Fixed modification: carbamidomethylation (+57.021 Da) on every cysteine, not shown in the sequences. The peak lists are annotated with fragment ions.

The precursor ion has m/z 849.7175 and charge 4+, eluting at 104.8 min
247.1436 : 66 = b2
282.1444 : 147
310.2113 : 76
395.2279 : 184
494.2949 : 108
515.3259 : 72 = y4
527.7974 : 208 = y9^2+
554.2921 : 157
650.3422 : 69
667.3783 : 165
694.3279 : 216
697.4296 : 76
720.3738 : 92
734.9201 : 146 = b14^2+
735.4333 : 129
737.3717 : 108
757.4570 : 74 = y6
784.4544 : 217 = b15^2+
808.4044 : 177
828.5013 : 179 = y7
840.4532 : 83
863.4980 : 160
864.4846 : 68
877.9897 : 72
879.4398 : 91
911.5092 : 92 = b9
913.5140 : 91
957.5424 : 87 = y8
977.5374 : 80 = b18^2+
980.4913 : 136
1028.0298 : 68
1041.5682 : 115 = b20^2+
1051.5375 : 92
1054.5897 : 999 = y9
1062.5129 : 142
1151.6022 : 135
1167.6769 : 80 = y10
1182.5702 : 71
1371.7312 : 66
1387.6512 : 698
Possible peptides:
- FVLSKGHAAPILYAVWAEAGFLPEAELLNLR (prob. 90%)
Monoisotopic mass: 3394.8442 Da; Intensity explained: 40%; Bonds covered: 12 of 30; Protein: Transketolase (Tkt, P40142); Location: 71-101; Order not shown by the fragments: F1-V2, L3-A9, P10-A14, W16-E18, A19-G20, E26-L27, L28-R31

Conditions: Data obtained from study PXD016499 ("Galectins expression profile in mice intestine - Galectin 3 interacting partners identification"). This one is from Mus musculus. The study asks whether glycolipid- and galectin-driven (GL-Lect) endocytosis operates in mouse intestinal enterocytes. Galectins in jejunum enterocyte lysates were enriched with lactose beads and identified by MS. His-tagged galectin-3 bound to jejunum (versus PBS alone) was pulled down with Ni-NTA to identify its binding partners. The sample: strain: C57BL/6; material: jejunum enterocytes. Enzymatic digestion was performed using trypsin. Fragmentation type: HCD.